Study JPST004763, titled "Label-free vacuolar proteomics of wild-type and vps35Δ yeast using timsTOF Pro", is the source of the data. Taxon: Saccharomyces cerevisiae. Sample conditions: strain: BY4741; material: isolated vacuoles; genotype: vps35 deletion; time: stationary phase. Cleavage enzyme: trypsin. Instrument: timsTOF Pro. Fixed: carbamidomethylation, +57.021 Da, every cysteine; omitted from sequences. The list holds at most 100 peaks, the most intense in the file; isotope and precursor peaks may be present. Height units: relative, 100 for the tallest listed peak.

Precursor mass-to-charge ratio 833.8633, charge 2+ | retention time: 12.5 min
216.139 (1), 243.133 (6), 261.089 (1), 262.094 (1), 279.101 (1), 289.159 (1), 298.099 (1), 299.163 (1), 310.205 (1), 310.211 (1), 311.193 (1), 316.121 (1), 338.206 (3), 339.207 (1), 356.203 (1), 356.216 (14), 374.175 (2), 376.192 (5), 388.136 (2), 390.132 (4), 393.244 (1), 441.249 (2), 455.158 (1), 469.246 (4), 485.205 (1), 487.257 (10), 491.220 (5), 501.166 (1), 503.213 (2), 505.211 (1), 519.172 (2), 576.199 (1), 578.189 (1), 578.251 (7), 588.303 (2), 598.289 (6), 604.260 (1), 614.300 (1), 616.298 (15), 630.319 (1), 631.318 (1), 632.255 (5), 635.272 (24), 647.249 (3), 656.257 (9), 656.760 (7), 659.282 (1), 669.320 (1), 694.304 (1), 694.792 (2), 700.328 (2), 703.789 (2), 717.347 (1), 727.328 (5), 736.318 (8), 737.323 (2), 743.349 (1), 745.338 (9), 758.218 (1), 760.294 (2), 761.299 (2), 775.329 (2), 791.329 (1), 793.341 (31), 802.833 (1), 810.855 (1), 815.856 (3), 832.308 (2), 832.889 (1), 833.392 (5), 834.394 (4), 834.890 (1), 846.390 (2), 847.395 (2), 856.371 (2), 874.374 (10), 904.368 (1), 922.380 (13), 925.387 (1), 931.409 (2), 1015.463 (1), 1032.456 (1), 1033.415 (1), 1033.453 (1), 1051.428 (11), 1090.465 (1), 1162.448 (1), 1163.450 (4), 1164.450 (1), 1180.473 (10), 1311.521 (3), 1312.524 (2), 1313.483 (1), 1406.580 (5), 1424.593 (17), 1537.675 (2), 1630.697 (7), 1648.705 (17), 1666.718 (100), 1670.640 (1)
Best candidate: ELIMEEEGTGSDSNR (99%)
Chemical formula: C65H107N19O30S
Theoretical neutral mass: 1665.7152 Da
Precursor mass error: -1.9 ppm
Matched intensity: 82%
Bond coverage: 13 of 14
Observed mass: 1665.712 Da
Peak annotations:
y(2): 289.16
y(3): 376.19
y(4): 491.22
y(5): 578.25
y(6): 635.27
y(7): 736.32
y(8): 793.34
y(9): 922.38
y(10): 1051.43
y(11): 1180.47
y(12): 1311.52
y(12)²⁺: 656.26
y(13): 1424.59
y(14): 1537.68
b(2): 243.13
b(3): 356.22
b(4): 487.26
b(5): 616.30
b(6): 745.34
b(7): 874.37
b(8): 931.41
b(9): 1032.46
y(8)-H2O: 775.33
y(9)-H2O: 904.37
y(10)-H2O: 1033.42
y(11)-H2O: 1162.45
y(11)-NH3: 1163.45
y(12)-H2O²⁺: 647.25
y(13)-H2O: 1406.58
y(13)-H2O²⁺: 703.79
b(3)-H2O: 338.21
b(4)-H2O: 469.25
b(5)-H2O: 598.29
b(6)-H2O: 727.33
b(7)-H2O: 856.37
a(5): 588.30
a(6): 717.35
a(7): 846.39
parent: 1666.72
internal ME: 261.09
internal IME: 374.18
internal EEE: 388.14
internal MEE: 390.13
internal IMEE: 503.21
internal MEEE: 519.17
b(3)-H2O M+1: 339.21
y(12)²⁺ M+1: 656.76
y(7) M+1: 737.32
a(7) M+1: 847.40
b(9) M+1: 1033.45
y(11)-NH3 M+1: 1164.45
y(12) M+1: 1312.52